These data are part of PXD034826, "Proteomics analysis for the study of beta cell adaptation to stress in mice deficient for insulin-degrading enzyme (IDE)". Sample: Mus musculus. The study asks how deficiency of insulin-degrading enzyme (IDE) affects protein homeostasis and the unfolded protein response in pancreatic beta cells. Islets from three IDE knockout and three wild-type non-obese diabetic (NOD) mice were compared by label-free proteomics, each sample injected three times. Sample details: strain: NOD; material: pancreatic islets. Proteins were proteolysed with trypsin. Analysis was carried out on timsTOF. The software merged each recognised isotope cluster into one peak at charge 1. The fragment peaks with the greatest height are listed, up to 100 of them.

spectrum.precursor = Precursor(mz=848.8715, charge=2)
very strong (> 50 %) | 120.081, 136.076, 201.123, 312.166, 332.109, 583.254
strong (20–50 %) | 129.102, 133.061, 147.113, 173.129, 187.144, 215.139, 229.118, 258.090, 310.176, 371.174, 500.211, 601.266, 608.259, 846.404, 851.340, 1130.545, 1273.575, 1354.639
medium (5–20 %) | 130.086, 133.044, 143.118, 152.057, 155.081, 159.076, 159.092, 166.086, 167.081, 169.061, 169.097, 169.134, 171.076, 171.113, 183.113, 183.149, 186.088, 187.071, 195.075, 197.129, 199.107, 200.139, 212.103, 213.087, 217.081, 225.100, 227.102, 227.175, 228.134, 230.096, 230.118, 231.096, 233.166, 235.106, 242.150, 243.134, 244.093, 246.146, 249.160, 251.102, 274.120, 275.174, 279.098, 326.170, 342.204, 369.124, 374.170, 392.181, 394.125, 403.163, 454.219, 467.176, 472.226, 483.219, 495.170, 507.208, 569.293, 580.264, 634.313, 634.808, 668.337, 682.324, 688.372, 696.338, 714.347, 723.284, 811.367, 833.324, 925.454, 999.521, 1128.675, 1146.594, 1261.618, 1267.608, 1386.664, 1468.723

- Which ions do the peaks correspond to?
  * 133.06 = y1+
* 246.15 = y2+
* 846.40 = y7+
* 217.08 = b2+
* 332.11 = b3+
* 495.17 = b4+
* 608.26 = b5+
* 723.28 = b6+
* 851.34 = b7+
* 228.13 = y2-H2O+
* 229.12 = y2-NH3+
* 833.32 = b7-H2O+
* 467.18 = a4+
* 580.26 = a5+
* 371.17 = int. PC(+57.02)L
* 392.18 = int. DYL
* 394.13 = int. DDY
* 403.16 = int. C(+57.02)LE
* 507.21 = int. DDYL
* 601.27 = int. PC(+57.02)LET
* 714.35 = int. PC(+57.02)LETI
* 133.04 = C(cam) immonium
* 136.08 = Y immonium

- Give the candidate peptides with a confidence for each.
  #1 TDDYLDQPC(+57.02)LETIN | very high

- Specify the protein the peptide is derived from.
  Rab GDP dissociation inhibitor alpha (Gdi1, P50396), residues 194 to 207.

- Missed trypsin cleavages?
  No, none.

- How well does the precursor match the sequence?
  With a calculated m/z of 848.8722, the error comes to -0.8 ppm.

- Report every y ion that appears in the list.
  y1, y2 and y7.